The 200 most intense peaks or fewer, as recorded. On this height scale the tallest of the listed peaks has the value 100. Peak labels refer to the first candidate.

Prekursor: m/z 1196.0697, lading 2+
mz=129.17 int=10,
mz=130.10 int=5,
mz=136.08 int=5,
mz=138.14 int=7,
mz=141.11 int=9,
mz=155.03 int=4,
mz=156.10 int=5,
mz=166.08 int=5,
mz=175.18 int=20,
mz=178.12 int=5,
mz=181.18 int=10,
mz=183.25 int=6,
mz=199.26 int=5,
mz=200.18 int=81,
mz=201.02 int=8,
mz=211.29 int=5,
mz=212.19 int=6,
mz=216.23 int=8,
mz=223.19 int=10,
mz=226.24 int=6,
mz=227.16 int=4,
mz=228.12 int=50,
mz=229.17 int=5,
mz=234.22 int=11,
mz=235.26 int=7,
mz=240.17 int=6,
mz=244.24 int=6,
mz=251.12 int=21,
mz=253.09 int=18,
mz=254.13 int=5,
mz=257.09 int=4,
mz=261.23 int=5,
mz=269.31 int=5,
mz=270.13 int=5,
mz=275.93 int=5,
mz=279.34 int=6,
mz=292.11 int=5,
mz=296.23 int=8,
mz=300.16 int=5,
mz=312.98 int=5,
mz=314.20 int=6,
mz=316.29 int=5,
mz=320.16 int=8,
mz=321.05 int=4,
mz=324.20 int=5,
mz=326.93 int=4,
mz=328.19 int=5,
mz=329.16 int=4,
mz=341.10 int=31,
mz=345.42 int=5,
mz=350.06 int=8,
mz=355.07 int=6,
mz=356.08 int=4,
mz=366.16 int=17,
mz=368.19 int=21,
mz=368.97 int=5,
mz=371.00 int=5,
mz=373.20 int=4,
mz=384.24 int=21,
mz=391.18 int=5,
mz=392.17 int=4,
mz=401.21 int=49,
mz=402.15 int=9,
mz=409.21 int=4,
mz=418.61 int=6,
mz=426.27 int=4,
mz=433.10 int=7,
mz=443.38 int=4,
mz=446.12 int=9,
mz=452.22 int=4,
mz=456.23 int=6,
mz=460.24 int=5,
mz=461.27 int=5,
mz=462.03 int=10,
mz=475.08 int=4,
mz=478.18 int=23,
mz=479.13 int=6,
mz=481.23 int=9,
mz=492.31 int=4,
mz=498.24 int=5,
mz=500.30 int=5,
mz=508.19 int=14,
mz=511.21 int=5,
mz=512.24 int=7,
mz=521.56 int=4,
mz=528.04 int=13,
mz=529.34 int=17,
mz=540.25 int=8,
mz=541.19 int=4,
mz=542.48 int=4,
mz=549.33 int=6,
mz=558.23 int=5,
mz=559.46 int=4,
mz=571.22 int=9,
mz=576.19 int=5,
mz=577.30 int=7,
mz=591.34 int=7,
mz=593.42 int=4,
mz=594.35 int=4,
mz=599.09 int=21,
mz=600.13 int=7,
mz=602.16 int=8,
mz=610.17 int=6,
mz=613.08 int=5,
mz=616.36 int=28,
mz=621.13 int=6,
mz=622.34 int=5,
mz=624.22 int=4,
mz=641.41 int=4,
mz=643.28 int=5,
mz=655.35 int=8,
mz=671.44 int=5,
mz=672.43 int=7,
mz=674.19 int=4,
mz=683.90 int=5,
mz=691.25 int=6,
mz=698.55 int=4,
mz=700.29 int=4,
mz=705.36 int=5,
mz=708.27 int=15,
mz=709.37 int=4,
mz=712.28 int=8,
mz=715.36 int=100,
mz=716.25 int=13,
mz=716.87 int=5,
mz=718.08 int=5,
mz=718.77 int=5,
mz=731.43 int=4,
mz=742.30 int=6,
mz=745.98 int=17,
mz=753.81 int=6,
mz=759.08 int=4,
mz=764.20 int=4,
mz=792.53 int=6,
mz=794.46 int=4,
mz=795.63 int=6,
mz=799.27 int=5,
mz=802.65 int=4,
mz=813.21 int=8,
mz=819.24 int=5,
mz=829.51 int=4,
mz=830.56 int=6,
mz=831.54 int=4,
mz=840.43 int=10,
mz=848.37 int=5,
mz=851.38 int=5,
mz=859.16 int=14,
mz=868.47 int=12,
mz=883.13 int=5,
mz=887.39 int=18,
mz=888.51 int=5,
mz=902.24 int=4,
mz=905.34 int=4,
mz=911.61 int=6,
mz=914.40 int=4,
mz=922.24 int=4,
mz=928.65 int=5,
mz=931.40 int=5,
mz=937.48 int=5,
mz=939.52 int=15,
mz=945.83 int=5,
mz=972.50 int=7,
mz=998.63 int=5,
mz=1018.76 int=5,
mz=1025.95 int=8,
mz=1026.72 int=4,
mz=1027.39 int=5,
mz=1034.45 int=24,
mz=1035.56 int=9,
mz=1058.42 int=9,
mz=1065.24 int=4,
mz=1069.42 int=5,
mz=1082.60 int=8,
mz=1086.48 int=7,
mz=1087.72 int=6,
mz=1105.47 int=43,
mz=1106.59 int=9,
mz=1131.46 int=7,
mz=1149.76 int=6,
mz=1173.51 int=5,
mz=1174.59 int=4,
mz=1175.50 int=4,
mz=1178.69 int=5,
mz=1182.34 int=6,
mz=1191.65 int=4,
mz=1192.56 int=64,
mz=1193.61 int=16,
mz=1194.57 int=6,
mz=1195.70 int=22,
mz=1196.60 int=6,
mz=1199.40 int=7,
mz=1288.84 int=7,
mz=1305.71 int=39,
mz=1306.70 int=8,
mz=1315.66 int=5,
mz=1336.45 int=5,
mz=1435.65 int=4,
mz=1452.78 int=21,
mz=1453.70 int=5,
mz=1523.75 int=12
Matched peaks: 175.18 = y1 +R, 401.21 = y3 +PE, 529.34 = y4 +K, 616.36 = y5 +S, 715.36 = y6 +V, 887.39 = y8 +GD, 1034.45 = y9 +F, 1105.47 = y10 +A, 1192.56 = y11 +S, 1305.71 = y12 +L, 1452.78 = y13 +F, 1523.75 = y14 +A, 1025.95 = y18 2+, 1082.60 = y19 2+ +L, 228.12 = b2 +NI, 341.10 = b3 +L, 478.18 = b4 +H, 708.27 = b6 +DD, 868.47 = b7 +C(+57.02), 939.52 = b8 +A, 1086.48 = b9 +F, 384.24 = y3-NH3, 324.20 = b3-NH3, 460.24 = b4-H2O, 461.27 = b4-NH3, 576.19 = b5-NH3, 691.25 = b6-NH3, 851.38 = b7-NH3, 922.24 = b8-NH3, 1069.42 = b9-NH3, 200.18 = a2, 840.43 = a7, 1058.42 = a9, 402.15 = y3 isotope, 479.13 = b4 isotope, 709.37 = b6 isotope, 716.25 = y6 isotope, 888.51 = y8 isotope, 1035.56 = y9 isotope, 1106.59 = y10 isotope, 1193.61 = y11 isotope, 1306.70 = y12 isotope, 1453.70 = y13 isotope
Best candidate: NILHDDC(+57.02)AFLSAFGDVSKPER
ID confidence: high
Modifications: carbamidomethylation on C7; Formula: C104H159N29O34S; Theoretical neutral mass: 2390.1325 Da; Precursor error: -3.2 ppm; Backbone bonds with an ion: 16 of 20; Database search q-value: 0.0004; Protein match: Endoplasmic reticulum resident protein 44 (ERP44, Q9BS26); Specificity: one end was not made by the enzyme; Order not shown by the fragments: N1-I2, G14-D15, P19-E20

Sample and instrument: The analysed material came from Homo sapiens. Cells lysed in T-PER with sonication, FASP trypsin digestion, high-pH reversed-phase tip fractionation into six fractions; nanoLC C18 80-min gradient on Orbitrap Fusion Lumos, DDA with HCD and ion-trap MS2. Experimental condition: run type: fraction series; strain: HCCLM3; material: cultured cells; health: hepatocellular carcinoma; medium: DMEM with 10% fetal bovine serum; extract: whole-cell lysate tryptic peptides, high-pH reversed-phase fractionated; fraction: 5. Digest: trypsin. Precursors were fragmented using HCD. Expect fragment mass errors of up to 0.5 m/z.